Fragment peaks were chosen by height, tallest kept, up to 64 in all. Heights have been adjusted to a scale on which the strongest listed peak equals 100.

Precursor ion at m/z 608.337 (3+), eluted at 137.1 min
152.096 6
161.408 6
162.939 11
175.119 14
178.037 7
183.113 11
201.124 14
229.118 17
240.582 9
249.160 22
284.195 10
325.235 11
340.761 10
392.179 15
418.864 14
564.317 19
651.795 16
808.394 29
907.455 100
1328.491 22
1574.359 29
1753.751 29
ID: LDYILGLKVEDFLER
Certainty: probable
Calculated monoisotopic mass: 1821.9877 Da
Bonds covered: 6 of 14
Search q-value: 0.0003
Neutral mass: 1821.989 Da
Stretches of unproven order: L1-D2, I4-K8, E10-D11, F12-E14
Identified fragments:
175.12	y1
201.12	a2
229.12	b2
284.20	int(ILG)
392.18	b3
564.32	y4
808.39	y6
907.46	y7

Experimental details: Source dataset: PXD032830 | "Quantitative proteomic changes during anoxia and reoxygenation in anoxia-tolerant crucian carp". Tissue lysis, acetone precipitation, reduction and alkylation, trypsin digestion, ZipTip C18 cleanup; nano-LC on a 50 cm PepMap C18 column with a Q Exactive, data-dependent top-10 HCD, label-free quantification. The proteins had been digested by trypsin. The spectra were recorded on Q Exactive.